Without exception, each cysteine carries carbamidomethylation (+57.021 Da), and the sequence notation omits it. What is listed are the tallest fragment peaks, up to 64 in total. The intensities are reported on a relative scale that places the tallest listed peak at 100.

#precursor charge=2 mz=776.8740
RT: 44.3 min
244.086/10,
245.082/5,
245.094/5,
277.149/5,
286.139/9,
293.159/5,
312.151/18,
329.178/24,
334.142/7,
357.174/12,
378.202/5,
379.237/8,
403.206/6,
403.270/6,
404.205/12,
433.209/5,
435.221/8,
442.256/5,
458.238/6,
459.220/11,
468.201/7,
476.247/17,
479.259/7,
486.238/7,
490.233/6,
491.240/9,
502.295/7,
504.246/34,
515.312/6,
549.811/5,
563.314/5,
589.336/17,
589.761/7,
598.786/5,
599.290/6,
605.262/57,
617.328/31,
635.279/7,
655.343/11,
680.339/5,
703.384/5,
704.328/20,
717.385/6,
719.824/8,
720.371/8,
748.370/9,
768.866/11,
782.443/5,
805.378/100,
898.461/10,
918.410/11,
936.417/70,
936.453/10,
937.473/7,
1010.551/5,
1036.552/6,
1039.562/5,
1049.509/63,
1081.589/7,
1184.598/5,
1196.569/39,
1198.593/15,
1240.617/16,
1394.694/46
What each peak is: y3 = 403.206, y4 = 490.233, y5 = 605.262, y6 = 704.328, y7 = 805.378, y8 = 936.417, y9 = 1049.509, y10 = 1196.569, y10(2+) = 598.786, y11(2+) = 655.343, b4 = 357.174, b5 = 504.246, b6 = 617.328, b7 = 748.370, y8-H2O = 918.410, b5-H2O = 486.238, a5 = 476.247, a6 = 589.336, a7 = 720.371, internal DGL = 286.139, internal DGLF = 433.209, y10(2+) iso1 = 599.290
Sequence: ADGLFLMTVDSNNR 0.99
Mods: none
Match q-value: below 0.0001
Protein match: RND family efflux transporter, MFP subunit (CCNA_03300, A0A0H3CC02)
Location: 306-319
Termini: one end was not made by the enzyme

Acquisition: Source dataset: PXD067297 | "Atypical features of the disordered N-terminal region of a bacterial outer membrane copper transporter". Derived from Caulobacter vibrioides NA1000. Recorded for this sample: strain: NA1000; medium: PYE. Cleaved with trypsin. MS used: timsTOF Pro.